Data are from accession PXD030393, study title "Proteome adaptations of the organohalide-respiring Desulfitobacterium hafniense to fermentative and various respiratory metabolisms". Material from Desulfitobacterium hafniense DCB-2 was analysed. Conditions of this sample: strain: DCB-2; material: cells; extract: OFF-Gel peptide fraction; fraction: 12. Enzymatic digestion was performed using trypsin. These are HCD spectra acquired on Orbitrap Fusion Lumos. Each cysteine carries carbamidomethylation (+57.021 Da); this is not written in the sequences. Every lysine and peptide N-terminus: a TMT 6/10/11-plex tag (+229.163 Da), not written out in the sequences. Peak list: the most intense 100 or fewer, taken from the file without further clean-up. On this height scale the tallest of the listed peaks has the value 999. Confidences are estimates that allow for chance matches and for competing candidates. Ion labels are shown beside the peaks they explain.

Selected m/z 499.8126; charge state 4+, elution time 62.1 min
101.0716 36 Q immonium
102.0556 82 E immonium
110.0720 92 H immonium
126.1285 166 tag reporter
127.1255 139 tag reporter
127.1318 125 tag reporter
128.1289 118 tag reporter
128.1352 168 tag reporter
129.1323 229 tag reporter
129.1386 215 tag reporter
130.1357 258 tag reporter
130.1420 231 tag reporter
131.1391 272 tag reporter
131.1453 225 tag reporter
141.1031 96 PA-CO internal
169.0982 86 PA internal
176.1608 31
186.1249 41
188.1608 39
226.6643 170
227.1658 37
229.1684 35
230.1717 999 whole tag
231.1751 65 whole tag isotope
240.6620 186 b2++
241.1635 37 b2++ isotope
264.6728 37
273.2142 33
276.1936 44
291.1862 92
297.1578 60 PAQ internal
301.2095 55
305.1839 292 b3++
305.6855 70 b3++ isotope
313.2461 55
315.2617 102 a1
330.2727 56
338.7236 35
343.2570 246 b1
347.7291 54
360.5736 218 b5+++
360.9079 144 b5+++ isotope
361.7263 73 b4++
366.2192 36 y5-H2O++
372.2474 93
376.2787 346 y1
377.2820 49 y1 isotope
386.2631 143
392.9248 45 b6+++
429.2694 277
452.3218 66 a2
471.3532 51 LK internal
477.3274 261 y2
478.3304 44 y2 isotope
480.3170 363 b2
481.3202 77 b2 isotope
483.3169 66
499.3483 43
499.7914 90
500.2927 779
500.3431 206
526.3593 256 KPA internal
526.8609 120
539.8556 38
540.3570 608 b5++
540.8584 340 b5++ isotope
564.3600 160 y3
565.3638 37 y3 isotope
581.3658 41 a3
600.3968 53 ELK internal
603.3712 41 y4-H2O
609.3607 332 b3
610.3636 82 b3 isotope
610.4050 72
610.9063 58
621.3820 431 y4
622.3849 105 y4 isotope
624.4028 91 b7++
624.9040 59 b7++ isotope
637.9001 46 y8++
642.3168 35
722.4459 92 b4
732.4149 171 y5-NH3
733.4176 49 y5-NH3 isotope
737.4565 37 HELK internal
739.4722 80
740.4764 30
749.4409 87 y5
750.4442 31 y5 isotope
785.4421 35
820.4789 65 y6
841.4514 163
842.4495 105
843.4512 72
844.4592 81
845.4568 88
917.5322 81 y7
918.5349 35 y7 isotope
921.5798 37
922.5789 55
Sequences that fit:
1) LHELKPAQGSTK	almost certain
Mods: only the fixed ones
Calculated mass: 1995.2085 Da
Precursor mass error: +6.4 ppm
Matched intensity: 73%
Bond coverage: 11 of 11
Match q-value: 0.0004
Source protein: Large ribosomal subunit protein uL15 (rplO, B8G1Y5)
Taxon: Desulfitobacterium hafniense
Neutral mass: 1995.221 Da
Residues whose order the peaks leave open: none